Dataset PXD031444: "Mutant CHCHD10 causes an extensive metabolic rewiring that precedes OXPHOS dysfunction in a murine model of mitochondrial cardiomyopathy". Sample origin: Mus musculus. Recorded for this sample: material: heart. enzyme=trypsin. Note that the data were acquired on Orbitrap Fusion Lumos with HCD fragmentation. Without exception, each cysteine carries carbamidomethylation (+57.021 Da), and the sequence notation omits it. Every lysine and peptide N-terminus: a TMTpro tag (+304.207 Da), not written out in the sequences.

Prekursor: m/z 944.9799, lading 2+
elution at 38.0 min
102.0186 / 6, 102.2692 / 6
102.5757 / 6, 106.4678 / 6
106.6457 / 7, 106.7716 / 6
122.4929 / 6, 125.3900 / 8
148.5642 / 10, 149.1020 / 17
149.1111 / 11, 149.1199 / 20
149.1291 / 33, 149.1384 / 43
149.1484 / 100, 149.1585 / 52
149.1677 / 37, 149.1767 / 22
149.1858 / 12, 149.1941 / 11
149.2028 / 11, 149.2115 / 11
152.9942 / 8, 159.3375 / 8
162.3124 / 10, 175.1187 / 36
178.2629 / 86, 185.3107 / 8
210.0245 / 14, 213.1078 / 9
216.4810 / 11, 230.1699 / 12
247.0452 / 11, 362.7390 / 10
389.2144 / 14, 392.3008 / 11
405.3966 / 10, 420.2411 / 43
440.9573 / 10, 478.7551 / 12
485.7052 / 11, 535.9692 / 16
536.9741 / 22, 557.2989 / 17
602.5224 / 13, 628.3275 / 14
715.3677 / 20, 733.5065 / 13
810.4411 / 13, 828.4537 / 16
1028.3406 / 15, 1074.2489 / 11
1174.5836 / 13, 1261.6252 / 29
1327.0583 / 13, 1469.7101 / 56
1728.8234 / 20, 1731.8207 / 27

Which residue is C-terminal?
Arginine, written R.

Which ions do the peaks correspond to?
175.1187 -> y1 +R; 389.2144 -> y3 +VD; 1174.5836 -> y10; 1261.6252 -> y11 +S; 1469.7101 -> y13 +HA; 420.2411 -> b1 +D; 557.2989 -> b2 +H; 628.3275 -> b3 +A; 715.3677 -> b4 +S; 828.4537 -> b5 +I; 810.4411 -> b5-H2O

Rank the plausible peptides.
1. DHASIQMNVAEVDR 0.99

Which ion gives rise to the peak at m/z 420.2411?
The peak at m/z 420.2411 is the ion b1, which here means the first residue (D), charge 1+.